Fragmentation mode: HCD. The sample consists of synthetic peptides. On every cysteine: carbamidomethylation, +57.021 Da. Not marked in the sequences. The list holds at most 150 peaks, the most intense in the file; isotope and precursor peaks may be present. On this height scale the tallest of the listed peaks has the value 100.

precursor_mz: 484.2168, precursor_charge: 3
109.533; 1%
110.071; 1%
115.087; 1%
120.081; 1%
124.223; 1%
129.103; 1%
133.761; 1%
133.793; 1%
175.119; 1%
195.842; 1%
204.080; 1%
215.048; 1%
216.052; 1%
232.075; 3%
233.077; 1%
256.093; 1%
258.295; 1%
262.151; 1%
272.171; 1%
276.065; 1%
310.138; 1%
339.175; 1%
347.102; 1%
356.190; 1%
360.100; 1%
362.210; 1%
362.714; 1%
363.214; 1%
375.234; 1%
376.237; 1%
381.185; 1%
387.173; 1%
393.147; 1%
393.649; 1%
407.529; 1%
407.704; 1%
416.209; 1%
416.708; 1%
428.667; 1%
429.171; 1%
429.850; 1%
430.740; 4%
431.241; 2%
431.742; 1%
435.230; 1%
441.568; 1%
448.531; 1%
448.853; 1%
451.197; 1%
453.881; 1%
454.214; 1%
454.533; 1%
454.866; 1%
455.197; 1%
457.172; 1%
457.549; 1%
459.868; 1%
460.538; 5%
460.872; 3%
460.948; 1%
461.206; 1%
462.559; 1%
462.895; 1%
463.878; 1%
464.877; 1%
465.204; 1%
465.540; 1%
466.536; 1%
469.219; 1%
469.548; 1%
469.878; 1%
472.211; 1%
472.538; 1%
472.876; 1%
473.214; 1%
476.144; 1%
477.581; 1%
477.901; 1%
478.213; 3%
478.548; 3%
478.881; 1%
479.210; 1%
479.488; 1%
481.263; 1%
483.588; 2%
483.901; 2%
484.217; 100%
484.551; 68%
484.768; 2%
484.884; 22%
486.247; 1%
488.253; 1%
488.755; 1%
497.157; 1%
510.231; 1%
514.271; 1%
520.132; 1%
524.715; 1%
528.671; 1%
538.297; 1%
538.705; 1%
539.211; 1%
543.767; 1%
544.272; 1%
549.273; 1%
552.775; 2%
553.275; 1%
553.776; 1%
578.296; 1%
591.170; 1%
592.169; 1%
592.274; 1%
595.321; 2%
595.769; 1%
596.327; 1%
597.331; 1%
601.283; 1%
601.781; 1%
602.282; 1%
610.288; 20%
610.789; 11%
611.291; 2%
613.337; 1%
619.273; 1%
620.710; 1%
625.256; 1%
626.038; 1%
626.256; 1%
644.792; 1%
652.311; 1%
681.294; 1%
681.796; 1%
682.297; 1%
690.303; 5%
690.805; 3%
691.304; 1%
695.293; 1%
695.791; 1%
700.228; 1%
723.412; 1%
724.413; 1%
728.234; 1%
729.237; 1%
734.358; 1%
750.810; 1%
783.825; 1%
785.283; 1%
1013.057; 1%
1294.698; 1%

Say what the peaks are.
175.119  y1 +R
262.151  y2 +S
375.234  y3 +L
538.297  y4 +Y
595.321  y5 +G
723.412  y6 +K
362.210  y6(2+)
430.740  y7(2+) +H
488.253  y8(2+) +D
552.775  y9(2+) +E
610.288  y10(2+) +D
690.303  y11(2+) +C
460.538  y11(3+)
232.075  b2 +AC
347.102  b3 +D
476.144  b4 +E
591.170  b5 +D
728.234  b6 +H
428.667  b7(2+) +K
457.172  b8(2+) +G
538.705  b9(2+) +Y
578.296  y5-NH3
543.767  y9-H2O(2+)
601.283  y10-H2O(2+)
681.294  y11-H2O(2+)
681.796  y11-NH3(2+)
204.080  a2
478.213  parent-H2O(3+)
484.217  parent(3+)
276.065  int(CD)
381.185  int(DHK)
486.247  int(HKGY)
510.231  int(EDHK)
520.132  int(CDED)
110.071  H immonium
233.077  b2+i
362.714  y6(2+)+i
363.214  y6(2+)+2i
376.237  y3+i
429.171  b7(2+)+i
431.241  y7(2+)+i
431.742  y7(2+)+2i
460.872  y11(3+)+i
461.206  y11(3+)+2i
478.548  parent-H2O(3+)+i
478.881  parent-H2O(3+)+2i
484.551  parent(3+)+i
484.884  parent(3+)+2i
488.755  y8(2+)+i
539.211  b9(2+)+i
544.272  y9-H2O(2+)+i
553.275  y9(2+)+i
553.776  y9(2+)+2i
592.169  b5+i
596.327  y5+i
597.331  y5+2i
601.781  y10-H2O(2+)+i
602.282  y10-H2O(2+)+2i
610.789  y10(2+)+i
611.291  y10(2+)+2i
682.297  y11-NH3(2+)+i
690.805  y11(2+)+i
691.304  y11(2+)+2i
724.413  y6+i
729.237  b6+i

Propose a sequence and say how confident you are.
ACDEDHKGYLSR
Probability: 99%